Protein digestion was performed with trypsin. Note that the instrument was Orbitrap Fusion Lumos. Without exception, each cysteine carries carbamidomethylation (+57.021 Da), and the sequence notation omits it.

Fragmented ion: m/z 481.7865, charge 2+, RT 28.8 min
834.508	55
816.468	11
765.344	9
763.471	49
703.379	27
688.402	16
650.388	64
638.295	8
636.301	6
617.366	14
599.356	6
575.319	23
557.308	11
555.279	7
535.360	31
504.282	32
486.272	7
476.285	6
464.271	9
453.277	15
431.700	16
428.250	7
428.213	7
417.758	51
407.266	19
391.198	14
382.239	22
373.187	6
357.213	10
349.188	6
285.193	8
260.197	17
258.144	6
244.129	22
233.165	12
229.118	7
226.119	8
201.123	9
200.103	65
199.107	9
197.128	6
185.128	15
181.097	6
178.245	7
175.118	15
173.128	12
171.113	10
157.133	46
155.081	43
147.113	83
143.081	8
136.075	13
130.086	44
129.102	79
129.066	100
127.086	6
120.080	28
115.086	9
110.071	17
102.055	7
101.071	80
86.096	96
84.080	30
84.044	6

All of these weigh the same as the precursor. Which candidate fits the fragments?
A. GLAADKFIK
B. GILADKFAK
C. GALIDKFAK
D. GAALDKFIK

D

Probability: 0.99
Annotated peaks:
m/z 84.080: Imm-K-NH3
m/z 86.096: Imm-L/I
m/z 101.071: a2
m/z 115.086: internal AA-CO
m/z 120.080: Imm-F
m/z 129.066: b2
m/z 129.102: y1-H2O
m/z 130.086: y1-NH3
m/z 143.081: internal AA
m/z 147.113: y1
m/z 157.133: internal AL-CO
m/z 185.128: internal AL
m/z 200.103: b3
m/z 201.123: internal LD-CO
m/z 229.118: internal LD
m/z 244.129: internal DK
m/z 260.197: y2
m/z 357.213: internal LDK
m/z 382.239: y6²⁺
m/z 391.198: internal DKF
m/z 407.266: y3
m/z 417.758: y7²⁺
m/z 428.213: b5
m/z 428.250: internal ALDK
m/z 453.277: y8²⁺
m/z 504.282: internal LDKF
m/z 535.360: y4
m/z 650.388: y5
m/z 703.379: b7
m/z 763.471: y6
m/z 816.468: b8
m/z 834.508: y7